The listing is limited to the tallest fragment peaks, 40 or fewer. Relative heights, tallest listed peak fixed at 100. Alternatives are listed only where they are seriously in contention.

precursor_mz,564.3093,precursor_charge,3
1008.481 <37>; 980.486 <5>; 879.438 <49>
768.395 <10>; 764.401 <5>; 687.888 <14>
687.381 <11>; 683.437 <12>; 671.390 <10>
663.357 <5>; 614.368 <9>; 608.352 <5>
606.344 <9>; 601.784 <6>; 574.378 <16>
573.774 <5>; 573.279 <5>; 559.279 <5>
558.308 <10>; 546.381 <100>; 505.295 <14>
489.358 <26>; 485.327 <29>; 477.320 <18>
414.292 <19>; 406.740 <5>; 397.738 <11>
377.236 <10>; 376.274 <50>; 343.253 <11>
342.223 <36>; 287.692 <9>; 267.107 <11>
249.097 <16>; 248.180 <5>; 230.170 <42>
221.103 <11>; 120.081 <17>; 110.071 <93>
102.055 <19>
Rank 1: (tmt)-FQTGTDEHGLK(tmt) [0.99]
Error: -1.8 ppm; Explained intensity: 75%; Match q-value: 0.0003; Source protein: Methionine--tRNA ligase (metG, A0A3T1CIV1); Species: Qipengyuania flava; Precursor neutral mass: 1689.906 Da; Stretches of unproven order: T5-D6
Fragment ions:
102.055  imm. E
110.071  imm. H
120.081  imm. F
230.170  cleaved tag
249.097  int. EH-H2O
267.107  int. EH
342.223  y4^2
376.274  y1
377.236  b1
397.738  y5-H2O^2
406.740  y5^2
489.358  y2
505.295  b2
546.381  y3
558.308  precursor-H2O^3
573.279  b8^2
601.784  b9^2
606.344  b3
663.357  b4
683.437  y4
879.438  b6
980.486  a7
1008.481  b7

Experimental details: Sample: Qipengyuania flava. Sample conditions: strain: 21-3; genome: CP032228; material: cells; genotype: wild type; medium: 2216E marine broth in artificial seawater. The digesting enzyme was trypsin. The spectra come from Q Exactive Plus, and fragmentation was by HCD.